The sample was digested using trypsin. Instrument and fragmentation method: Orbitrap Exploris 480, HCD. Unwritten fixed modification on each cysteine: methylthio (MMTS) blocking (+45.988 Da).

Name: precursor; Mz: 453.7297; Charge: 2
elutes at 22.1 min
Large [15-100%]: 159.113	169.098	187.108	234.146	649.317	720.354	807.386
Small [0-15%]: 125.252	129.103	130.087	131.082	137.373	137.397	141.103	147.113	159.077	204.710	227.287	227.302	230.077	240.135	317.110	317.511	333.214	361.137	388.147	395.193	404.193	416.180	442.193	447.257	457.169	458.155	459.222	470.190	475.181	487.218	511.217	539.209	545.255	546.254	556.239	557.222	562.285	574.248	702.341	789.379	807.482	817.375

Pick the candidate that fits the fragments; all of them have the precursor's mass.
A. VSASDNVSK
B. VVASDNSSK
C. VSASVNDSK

Option A.

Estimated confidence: 99%
Annotation: 129.10 (y1-H2O) | 130.09 (y1-NH3) | 131.08 (internal-SA-CO) | 147.11 (y1) | 159.08 (internal-SA) | 159.11 (a2) | 169.10 (b2-H2O) | 187.11 (b2) | 230.08 (internal-DN) | 234.15 (y2) | 240.14 (b3-H2O) | 317.11 (internal-SDN) | 333.21 (y3) | 361.14 (internal-SASD) | 388.15 (internal-ASDN) | 395.19 (y8-H2O²⁺) | 404.19 (y8²⁺) | 416.18 (internal-SDNV) | 442.19 (b5-H2O) | 447.26 (y4) | 545.26 (y5-NH3) | 546.25 (a6) | 556.24 (b6-H2O) | 557.22 (b6-NH3) | 562.29 (y5) | 574.25 (b6) | 649.32 (y6) | 702.34 (y7-H2O) | 720.35 (y7) | 789.38 (y8-H2O) | 807.39 (y8)